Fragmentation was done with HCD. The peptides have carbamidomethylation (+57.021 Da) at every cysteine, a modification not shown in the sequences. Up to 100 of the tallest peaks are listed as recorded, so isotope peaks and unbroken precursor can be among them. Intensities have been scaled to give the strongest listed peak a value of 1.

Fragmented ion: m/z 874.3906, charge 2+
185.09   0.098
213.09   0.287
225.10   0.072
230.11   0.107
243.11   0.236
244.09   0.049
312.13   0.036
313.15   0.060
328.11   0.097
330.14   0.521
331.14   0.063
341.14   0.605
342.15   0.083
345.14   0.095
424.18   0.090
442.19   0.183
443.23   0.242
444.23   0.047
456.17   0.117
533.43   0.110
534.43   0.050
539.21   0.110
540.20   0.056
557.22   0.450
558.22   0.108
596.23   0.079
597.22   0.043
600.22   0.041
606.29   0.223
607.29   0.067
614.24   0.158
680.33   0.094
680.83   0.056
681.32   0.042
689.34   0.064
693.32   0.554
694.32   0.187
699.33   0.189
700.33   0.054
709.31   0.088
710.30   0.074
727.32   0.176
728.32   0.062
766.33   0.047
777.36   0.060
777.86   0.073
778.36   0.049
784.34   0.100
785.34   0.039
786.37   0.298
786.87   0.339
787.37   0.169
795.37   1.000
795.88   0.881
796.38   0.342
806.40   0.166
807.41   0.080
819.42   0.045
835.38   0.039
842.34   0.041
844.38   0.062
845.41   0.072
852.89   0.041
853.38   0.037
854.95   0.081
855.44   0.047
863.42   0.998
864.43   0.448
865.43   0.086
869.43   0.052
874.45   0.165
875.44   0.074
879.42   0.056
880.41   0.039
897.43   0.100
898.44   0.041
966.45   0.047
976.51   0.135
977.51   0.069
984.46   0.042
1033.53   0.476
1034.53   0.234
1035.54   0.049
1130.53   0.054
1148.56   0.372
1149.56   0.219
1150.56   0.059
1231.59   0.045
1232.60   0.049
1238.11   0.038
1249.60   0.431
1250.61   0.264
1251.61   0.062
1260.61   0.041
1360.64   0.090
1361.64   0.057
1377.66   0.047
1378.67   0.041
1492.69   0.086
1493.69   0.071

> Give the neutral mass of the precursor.
The calculation (m/z − 1.00728) × 2 returns 1746.767 Da.

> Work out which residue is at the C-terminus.
Histidine (H).

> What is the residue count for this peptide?
It has 16 residues.

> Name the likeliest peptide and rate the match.
- [Carbamyl]-DPDQTDGLGLSYLSSH 0.99

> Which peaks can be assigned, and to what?
185.09 is internal-PD-CO, 213.09 is internal-PD, 225.10 is y2-H2O, 230.11 is internal-QT, 243.11 is y2, 244.09 is internal-DQ, 312.13 is y3-H2O, 330.14 is y3, 331.14 is y3 isotope, 341.14 is internal-PDQ, 342.15 is internal-PDQ isotope, 345.14 is internal-DQT, 442.19 is internal-PDQT, 443.23 is y4, 444.23 is y4 isotope, 557.22 is internal-PDQTD, 558.22 is internal-PDQTD isotope, 600.22 is b5, 606.29 is y5, 607.29 is y5 isotope, 614.24 is internal-PDQTDG, 680.33 is y13-H2O²⁺, 680.83 is y13-H2O²⁺ isotope, 693.32 is y6, 694.32 is y6 isotope, 786.37 is y15-H2O²⁺, 786.87 is y15-NH3²⁺, 787.37 is y15-NH3²⁺ isotope, 795.37 is y15²⁺, 795.88 is y15²⁺ isotope, 796.38 is y15²⁺ 2nd isotope, 806.40 is y7, 807.41 is y7 isotope, 845.41 is y8-H2O, 863.42 is y8, 864.43 is y8 isotope, 865.43 is y8 2nd isotope, 976.51 is y9, 977.51 is y9 isotope, 1033.53 is y10, 1034.53 is y10 isotope, 1035.54 is y10 2nd isotope, 1148.56 is y11, 1149.56 is y11 isotope, 1150.56 is y11 2nd isotope, 1231.59 is y12-H2O, 1232.60 is y12-H2O isotope, 1249.60 is y12, 1250.61 is y12 isotope, 1251.61 is y12 2nd isotope, 1360.64 is y13-NH3, 1361.64 is y13-NH3 isotope, 1377.66 is y13, 1378.67 is y13 isotope, 1492.69 is y14, 1493.69 is y14 isotope

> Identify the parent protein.
Gelsolin (GSN, P06396), residues 398 to 413.

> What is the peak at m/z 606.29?
The ion observed at m/z 606.29 is y5. It represents the last 5 residues (YLSSH), charge 1+.